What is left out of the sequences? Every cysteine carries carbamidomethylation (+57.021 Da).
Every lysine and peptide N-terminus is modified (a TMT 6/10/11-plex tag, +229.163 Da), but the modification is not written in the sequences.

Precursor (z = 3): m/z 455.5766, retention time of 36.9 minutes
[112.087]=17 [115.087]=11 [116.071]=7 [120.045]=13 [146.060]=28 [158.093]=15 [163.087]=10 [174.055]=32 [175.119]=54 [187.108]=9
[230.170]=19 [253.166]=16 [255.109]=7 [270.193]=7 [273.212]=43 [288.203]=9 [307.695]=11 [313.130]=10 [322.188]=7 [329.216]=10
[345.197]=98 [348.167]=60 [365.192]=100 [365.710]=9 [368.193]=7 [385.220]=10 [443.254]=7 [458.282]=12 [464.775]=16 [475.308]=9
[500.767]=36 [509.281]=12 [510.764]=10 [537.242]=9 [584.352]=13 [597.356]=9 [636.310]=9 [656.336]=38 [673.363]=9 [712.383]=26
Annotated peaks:
- 365.192: y2
- 345.197: b1
- 348.167: y2-NH3
- 175.119: y1
- 500.767: b7(2+)
- 712.383: b4-NH3
- 230.170: whole tag
- 112.087: R-NH3 immonium
- 158.093: y1-NH3
- 458.282: b2
- 307.695: b3(2+)
- 385.220: int. LRD
- 510.764: y8(2+)
- 636.310: y5
- 537.242: y4
- 597.356: b3-NH3
- 270.193: int. LR
- 443.254: b6(2+)
Putative peptide: DLRDVGDW(+3.99)R
Confidence: 90%
Chemical formula: C55[13C]4H94N17[15N]O19; Calculated mass: 1363.7047 Da; Mass error: +2.4 ppm; Protein: Troponin I, fast skeletal muscle (Tnni2, P13412); Measured neutral mass: 1363.708 Da; Order taken from the database: none

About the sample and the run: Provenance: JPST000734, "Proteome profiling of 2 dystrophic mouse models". The sample comes from Mus musculus. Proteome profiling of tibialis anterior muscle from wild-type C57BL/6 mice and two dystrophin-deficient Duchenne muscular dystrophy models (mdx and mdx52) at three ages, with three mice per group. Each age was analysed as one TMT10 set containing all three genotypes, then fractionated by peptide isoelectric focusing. Experimental condition: strain: C57BL/6 background; material: tibialis anterior muscle; health: mixed: healthy and Duchenne muscular dystrophy models; time: 16 weeks of age; multiplexed genotypes: wild type, mdx, mdx52 (3 mice each); fraction: IEF fraction 32. Proteins were subjected to digestion with trypsin. Peptides were fragmented with HCD and the spectra were recorded on Q Exactive.